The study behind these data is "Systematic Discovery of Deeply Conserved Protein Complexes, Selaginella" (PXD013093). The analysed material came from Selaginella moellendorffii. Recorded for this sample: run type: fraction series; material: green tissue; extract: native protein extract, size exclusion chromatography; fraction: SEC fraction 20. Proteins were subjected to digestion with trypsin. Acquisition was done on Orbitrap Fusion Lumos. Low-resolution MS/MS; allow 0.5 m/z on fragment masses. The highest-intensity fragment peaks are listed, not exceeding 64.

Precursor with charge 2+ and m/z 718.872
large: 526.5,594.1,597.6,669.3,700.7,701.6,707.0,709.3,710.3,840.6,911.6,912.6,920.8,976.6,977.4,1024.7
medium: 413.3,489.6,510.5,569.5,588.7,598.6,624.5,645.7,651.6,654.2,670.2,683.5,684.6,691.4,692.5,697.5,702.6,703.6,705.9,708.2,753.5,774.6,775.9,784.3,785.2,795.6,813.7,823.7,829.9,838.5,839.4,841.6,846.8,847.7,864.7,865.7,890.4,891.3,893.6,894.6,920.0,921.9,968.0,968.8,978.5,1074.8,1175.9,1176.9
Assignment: GLELIASENFTSR
Confidence in the match: 0.99
Mods: none | Order taken from the database: G1-L4, S12-R13
Peak assignments: {"y4": 510.5, "y5": 624.5, "y6": 753.5, "y7": 840.6, "y8": 911.6, "y9": 1024.7, "b4": 413.3, "b5": 526.5, "b6": 597.6, "b7": 684.6, "b8": 813.7, "b10": 1074.8, "b11": 1175.9, "y8-18": 893.6, "y8-17": 894.6, "b8-18": 795.6, "parent-18^2": 710.3, "b6 13C": 598.6, "y7 13C": 841.6, "y8 13C": 912.6, "b11 13C": 1176.9}